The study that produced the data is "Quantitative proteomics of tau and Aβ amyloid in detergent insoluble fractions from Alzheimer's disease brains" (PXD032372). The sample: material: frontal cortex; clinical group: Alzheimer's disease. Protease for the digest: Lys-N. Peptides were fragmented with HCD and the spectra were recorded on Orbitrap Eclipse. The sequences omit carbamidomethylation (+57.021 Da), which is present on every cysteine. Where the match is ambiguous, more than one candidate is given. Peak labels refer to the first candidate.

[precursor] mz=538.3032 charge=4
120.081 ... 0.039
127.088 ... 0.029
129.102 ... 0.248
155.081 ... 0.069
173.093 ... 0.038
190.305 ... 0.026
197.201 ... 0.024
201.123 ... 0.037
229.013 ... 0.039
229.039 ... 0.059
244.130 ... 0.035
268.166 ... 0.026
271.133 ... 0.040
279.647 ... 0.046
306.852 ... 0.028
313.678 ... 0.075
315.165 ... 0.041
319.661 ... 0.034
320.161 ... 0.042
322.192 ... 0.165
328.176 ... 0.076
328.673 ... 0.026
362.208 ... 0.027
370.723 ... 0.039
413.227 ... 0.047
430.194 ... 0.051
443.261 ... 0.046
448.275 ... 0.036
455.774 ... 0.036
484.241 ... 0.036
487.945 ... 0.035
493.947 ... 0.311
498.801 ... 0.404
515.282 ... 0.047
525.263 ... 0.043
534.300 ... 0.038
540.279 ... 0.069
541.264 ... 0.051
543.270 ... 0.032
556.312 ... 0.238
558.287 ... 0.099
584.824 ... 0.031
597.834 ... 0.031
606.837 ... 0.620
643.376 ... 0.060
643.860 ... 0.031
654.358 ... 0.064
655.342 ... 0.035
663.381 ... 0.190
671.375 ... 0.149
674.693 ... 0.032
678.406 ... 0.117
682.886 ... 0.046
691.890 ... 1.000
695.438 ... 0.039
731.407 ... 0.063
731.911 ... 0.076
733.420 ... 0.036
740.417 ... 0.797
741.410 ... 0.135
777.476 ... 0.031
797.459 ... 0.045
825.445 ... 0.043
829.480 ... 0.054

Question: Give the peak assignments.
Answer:
mz,ion
173.093,y(2) +GP
448.275,y(8)++
498.801,y(9)++ +T
556.312,y(10)++ +D
606.837,y(11)++ +T
663.381,y(12)++ +L
691.890,y(13)++ +G
740.417,y(14)++ +P
493.947,y(14)+++
315.165,b(3) +KGE
443.261,b(4) +K
558.287,b(5) +D
279.647,b(5)++
671.375,b(6) +I
825.445,b(8) +PG
413.227,b(8)++
155.081,y(2)-H2O
268.166,y(3)-H2O
678.406,y(6)-NH3
777.476,y(7)-NH3
597.834,y(11)-H2O++
682.886,y(13)-H2O++
731.407,y(14)-H2O++
540.279,b(5)-H2O
541.264,b(5)-NH3
271.133,b(5)-NH3++
643.376,a(6)
201.123,int. TV
244.130,int. KD
430.194,int. GEKD
484.241,int. PGLTD
731.911,y(14)-H2O++ iso1

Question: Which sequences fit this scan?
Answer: KGEKDIPGLTDTTVPRRLGP - near certain, 99%

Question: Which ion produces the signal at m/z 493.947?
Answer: The peak at m/z 493.947 comes from y(14)+++, that is, the last 14 residues (PGLTDTTVPRRLGP), charge 3+.

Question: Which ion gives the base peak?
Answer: Peak at m/z 691.890, assigned y(13)++: the last 13 residues (GLTDTTVPRRLGP), charge 2+.

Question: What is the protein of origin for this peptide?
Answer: Small ribosomal subunit protein eS6 (RPS6, P62753), residues 116 to 135.

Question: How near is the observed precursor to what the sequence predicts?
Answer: The theoretical m/z is 538.3037, which gives an error of -0.8 ppm.